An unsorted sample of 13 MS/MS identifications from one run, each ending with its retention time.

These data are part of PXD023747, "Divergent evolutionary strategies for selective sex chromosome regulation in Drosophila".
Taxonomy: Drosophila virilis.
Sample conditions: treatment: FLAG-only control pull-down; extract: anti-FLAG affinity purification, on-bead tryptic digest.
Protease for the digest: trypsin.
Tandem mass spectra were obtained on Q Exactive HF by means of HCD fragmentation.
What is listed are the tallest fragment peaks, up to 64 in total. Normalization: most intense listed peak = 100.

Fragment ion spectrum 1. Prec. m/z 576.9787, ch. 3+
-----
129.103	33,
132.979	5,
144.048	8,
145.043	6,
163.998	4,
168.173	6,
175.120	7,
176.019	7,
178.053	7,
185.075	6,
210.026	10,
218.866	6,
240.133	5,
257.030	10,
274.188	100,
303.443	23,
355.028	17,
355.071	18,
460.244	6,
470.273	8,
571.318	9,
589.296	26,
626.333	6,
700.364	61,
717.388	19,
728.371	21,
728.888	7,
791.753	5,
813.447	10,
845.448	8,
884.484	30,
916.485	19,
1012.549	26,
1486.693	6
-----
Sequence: RALETEIAQKEADVR (high)
Ions assigned:
ion	m/z
y1	175.120
y2	274.188
b4	470.273
b5	571.318
y5	589.296
b11-H2O^2	626.333
b6	700.364
y6	717.388
b13^2	728.371
b7	813.447
y7	845.448
b8	884.484
y8	916.485
b9	1012.549
Recorded at 48.3 min

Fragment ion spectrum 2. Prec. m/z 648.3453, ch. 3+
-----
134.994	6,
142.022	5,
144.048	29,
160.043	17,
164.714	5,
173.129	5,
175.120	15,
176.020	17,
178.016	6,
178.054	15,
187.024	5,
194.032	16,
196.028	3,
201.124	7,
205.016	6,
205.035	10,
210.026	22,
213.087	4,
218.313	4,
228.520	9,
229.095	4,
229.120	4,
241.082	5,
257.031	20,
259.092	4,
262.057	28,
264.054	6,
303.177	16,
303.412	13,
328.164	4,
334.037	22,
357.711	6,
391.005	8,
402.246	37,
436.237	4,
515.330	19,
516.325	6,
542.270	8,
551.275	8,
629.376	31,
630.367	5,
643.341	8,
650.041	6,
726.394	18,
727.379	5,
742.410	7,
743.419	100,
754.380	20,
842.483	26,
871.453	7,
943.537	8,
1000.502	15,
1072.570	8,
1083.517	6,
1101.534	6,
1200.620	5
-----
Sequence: KKQEEVEETVNNLVQR (high)
Ions assigned:
ion	m/z
internal-TV-CO	173.129
y1	175.120
internal-TV	201.124
internal-NN	229.095
internal-EV	229.120
internal-EE-H2O	241.082
internal-EE	259.092
y2	303.177
internal-VNN	328.164
y3	402.246
b7^2	436.237
y4	515.330
b9-H2O^2	542.270
b9^2	551.275
y5	629.376
b5	643.341
y6-NH3	726.394
b6	742.410
y6	743.419
y7	842.483
b7	871.453
y8	943.537
b8	1000.502
y9	1072.570
b9-H2O	1083.517
b9	1101.534
b10	1200.620
Recorded at 51.7 min

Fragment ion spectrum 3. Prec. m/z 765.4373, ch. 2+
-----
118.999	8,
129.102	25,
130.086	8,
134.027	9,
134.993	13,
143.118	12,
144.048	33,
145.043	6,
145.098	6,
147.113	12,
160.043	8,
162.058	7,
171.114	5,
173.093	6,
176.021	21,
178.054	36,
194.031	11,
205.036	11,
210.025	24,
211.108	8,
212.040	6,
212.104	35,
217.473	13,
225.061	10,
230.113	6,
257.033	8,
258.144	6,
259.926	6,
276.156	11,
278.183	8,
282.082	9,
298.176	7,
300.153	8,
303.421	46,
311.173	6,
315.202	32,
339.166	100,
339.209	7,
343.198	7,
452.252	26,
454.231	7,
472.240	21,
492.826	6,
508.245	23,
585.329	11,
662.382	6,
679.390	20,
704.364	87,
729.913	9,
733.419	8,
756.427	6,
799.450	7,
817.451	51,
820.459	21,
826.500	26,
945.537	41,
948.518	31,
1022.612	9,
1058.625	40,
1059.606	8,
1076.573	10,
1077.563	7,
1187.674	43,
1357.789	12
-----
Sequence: ATGIELKLPVTMEK (high)
Ions assigned:
ion	m/z
y1-H2O	129.102
y1-NH3	130.086
internal-GI-CO	143.118
a2	145.098
y1	147.113
internal-GI	171.114
b2	173.093
b3-H2O	212.104
b3	230.113
y2-H2O	258.144
y2	276.156
internal-PVT	298.176
internal-GIE	300.153
a4	315.202
b4	343.198
b5-H2O	454.231
b5	472.240
y4	508.245
b6	585.329
y12^2	679.390
y6	704.364
y13^2	729.913
parent-H2O^2	756.427
y7-H2O	799.450
y7	817.451
b8	826.500
y8	945.537
b10	1022.612
y9	1058.625
y10	1187.674
y12	1357.789
Recorded at 60.6 min

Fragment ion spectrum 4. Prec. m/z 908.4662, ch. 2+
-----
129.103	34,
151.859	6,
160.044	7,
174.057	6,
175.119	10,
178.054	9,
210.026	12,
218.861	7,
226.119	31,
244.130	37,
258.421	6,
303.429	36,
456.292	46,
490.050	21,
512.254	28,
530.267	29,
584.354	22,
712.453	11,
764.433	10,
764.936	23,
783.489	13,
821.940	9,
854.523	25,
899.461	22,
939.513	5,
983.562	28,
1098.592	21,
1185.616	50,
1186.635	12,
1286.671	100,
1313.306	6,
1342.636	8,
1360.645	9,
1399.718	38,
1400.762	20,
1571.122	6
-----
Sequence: [Acetyl]-MDKLTSDEAAKQPALR (high)
Ions assigned:
ion	m/z
b1	174.057
y1	175.119
internal-QP	226.119
internal-DK	244.130
y4	456.292
b4-H2O	512.254
b4	530.267
y5	584.354
y6	712.453
y14^2	764.433
y7	783.489
y15^2	821.940
y8	854.523
parent-H2O^2	899.461
y9	983.562
y10	1098.592
y11	1185.616
y12	1286.671
b12-H2O	1342.636
b12	1360.645
Recorded at 53.3 min

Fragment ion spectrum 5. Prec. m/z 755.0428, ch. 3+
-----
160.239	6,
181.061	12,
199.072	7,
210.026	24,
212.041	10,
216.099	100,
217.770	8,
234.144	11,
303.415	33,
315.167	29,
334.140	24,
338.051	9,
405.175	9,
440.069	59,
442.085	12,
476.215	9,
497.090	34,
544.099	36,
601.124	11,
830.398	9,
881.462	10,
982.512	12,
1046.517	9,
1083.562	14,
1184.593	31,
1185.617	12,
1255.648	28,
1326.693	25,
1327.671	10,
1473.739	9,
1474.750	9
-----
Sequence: SQVAAFDAFAATTTTTTTKDSK (high)
Ions assigned:
ion	m/z
b2-NH3	199.072
b2	216.099
y2	234.144
b3	315.167
internal-AFD	334.140
internal-AAFD	405.175
y16^2	830.398
y8	881.462
y9	982.512
y10	1083.562
y11	1184.593
y12	1255.648
y13	1326.693
y14	1473.739
y14 M+1	1474.750
Recorded at 57.8 min

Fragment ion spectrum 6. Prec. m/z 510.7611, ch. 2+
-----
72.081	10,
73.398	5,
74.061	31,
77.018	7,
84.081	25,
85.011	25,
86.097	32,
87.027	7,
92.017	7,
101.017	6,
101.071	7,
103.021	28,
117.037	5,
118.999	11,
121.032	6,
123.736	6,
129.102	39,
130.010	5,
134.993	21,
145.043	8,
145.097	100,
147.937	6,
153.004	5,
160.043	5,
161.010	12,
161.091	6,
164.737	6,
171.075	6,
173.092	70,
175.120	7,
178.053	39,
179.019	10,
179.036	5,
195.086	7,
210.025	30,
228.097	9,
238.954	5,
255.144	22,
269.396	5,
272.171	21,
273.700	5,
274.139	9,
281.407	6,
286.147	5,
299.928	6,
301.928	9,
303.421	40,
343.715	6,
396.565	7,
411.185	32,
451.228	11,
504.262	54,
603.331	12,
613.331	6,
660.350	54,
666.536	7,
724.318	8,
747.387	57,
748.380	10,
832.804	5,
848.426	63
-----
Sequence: TATSGVTMPR (high)
Ions assigned:
ion	m/z
imm V	72.081
a1	74.061
a2	145.097
b2	173.092
y1	175.120
y2-NH3	255.144
y2	272.171
b3	274.139
y9-H2O^2	451.228
y4	504.262
y5	603.331
y6	660.350
y7	747.387
y8	848.426
Recorded at 45.3 min

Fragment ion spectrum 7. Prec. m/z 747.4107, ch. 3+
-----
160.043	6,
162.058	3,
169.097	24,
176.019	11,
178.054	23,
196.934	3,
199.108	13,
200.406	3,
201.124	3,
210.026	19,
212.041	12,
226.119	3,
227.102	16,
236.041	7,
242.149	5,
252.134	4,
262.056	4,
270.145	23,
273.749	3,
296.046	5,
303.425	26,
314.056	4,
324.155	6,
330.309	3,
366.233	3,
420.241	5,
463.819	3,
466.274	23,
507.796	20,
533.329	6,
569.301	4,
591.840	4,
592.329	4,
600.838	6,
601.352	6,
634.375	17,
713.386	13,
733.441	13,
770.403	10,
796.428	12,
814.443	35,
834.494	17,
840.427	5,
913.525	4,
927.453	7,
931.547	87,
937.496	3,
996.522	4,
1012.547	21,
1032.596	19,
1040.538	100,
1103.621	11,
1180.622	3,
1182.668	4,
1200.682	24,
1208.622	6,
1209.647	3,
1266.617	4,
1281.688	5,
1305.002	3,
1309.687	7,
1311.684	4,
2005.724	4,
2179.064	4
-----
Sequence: LSVARGETPEPATPTVTLSSVK (high)
Ions assigned:
ion	m/z
internal-PA	169.097
internal-TP	199.108
b2	201.124
internal-PE	227.102
internal-PAT-H2O	252.134
internal-PAT	270.145
internal-PEP	324.155
y4	420.241
y9^2	466.274
y10-H2O^2	507.796
y5	533.329
b11^2	569.301
y12-H2O^2	591.840
y12-NH3^2	592.329
y12^2	600.838
y6	634.375
b7	713.386
y7	733.441
b8-H2O	796.428
b8	814.443
y8	834.494
y9-H2O	913.525
y9	931.547
a10	1012.547
y10	1032.596
b10	1040.538
y11	1103.621
y12-H2O	1182.668
y12	1200.682
b12	1208.622
b13	1309.687
Recorded at 55.7 min

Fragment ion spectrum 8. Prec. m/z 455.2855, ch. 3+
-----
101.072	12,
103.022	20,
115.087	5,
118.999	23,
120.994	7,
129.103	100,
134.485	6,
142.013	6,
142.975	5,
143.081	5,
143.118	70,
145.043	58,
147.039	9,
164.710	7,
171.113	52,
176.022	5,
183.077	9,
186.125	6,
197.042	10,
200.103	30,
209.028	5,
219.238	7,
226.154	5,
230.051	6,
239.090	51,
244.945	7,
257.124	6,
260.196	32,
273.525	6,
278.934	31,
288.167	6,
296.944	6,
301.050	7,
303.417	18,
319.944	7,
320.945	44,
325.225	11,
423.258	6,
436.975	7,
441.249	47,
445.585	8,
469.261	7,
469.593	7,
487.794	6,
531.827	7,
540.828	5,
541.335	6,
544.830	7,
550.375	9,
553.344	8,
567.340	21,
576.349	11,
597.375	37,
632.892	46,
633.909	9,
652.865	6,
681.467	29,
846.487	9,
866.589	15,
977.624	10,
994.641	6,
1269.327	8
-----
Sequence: VAAQQGKPKPVKL (high)
Ions assigned:
ion	m/z
imm Q	101.072
a2	143.118
b2	171.113
y2	260.196
internal-KPV	325.225
internal-PKPVK	550.375
y10-NH3^2	553.344
y11^2	597.375
y12^2	632.892
y6	681.467
y8	866.589
y9-NH3	977.624
y9	994.641
Recorded at 40.9 min

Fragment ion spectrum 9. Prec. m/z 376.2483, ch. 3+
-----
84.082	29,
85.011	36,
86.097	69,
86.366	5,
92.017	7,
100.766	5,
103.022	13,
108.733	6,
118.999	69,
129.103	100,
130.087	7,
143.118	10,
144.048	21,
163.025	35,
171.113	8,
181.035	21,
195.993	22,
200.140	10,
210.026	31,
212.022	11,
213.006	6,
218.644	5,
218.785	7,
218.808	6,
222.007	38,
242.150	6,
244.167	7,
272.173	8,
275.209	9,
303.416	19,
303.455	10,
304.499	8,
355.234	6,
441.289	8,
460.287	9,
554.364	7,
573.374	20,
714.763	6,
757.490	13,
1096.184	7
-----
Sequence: AKAVALLNAKK (high)
Ions assigned:
ion	m/z
imm K-NH3	84.082
imm L/I	86.097
y1-H2O	129.103
y1-NH3	130.087
b2	200.140
internal-AVA	242.150
y2	275.209
internal-AVAL	355.234
b5	441.289
y4	460.287
b6	554.364
y5	573.374
y7	757.490
Recorded at 41.1 min

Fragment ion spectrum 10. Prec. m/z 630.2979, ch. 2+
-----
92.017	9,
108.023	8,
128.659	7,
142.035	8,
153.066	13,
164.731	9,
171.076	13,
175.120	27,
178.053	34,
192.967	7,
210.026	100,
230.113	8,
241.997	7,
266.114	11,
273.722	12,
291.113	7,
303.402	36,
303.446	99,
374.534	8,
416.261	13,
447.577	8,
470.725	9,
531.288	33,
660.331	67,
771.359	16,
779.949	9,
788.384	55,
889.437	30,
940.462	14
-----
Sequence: [Gln->pyro-Glu]-QTASTQEDQLR (high)
Ions assigned:
ion	m/z
y1	175.120
b3-H2O	266.114
y3	416.261
y4	531.288
y5	660.331
y6-NH3	771.359
y6	788.384
y7	889.437
Recorded at 45.8 min

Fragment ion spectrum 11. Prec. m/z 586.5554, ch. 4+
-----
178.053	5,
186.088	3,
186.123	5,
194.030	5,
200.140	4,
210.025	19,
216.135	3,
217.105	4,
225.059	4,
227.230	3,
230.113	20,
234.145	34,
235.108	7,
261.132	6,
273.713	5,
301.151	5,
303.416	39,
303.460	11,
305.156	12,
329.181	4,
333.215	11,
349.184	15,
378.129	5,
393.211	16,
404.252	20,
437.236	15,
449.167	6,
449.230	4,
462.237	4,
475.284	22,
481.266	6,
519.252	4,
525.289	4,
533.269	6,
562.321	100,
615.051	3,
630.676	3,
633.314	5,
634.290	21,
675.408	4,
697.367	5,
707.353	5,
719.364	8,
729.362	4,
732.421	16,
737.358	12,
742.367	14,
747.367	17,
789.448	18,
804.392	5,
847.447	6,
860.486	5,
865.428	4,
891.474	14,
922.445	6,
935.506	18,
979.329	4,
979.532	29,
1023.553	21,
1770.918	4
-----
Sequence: GKDFDAIGFAKDFAAGGISAAVSK (high)
Ions assigned:
ion	m/z
internal-AGG	186.088
b2	186.123
internal-AK	200.140
y2-H2O	216.135
internal-SAA	230.113
y2	234.145
b3	301.151
internal-GISA	329.181
y3	333.215
internal-DFD	378.129
y4	404.252
internal-DFDA	449.167
internal-FAKD	462.237
y5	475.284
y6	562.321
b12^2	633.314
b6	634.290
y7	675.408
b7-H2O	729.362
y8	732.421
b14^2	742.367
b7	747.367
y9	789.448
b8	804.392
y10	860.486
Recorded at 67.0 min

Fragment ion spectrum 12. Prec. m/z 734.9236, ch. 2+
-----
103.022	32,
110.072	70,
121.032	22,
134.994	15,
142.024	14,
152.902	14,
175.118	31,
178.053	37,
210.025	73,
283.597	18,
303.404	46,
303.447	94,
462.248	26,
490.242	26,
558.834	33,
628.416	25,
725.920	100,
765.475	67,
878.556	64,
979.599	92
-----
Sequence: [Gln->pyro-Glu]-QQLHTLHQIVLR (high)
Ions assigned:
ion	m/z
imm H	110.072
y1	175.118
a4	462.248
b4	490.242
y9^2	558.834
y5	628.416
parent-H2O^2	725.920
y6	765.475
y7	878.556
y8	979.599
Recorded at 55.1 min

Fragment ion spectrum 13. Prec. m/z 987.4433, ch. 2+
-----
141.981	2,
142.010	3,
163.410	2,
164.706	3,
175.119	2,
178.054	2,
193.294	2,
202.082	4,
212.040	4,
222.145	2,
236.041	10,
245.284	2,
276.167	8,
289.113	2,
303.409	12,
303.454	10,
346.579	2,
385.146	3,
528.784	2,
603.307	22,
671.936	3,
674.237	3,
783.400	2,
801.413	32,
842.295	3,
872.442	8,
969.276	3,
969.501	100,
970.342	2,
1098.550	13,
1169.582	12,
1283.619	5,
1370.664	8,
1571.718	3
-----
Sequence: SNSNSNSNAEPAPTPTETR (high)
Ions assigned:
ion	m/z
y1	175.119
b2	202.082
y2	276.167
b3	289.113
b4-H2O	385.146
y5	603.307
b7-NH3	674.237
y7-H2O	783.400
y7	801.413
y8	872.442
y9	969.501
y10	1098.550
y11	1169.582
y12	1283.619
y13	1370.664
y15	1571.718
Recorded at 41.9 min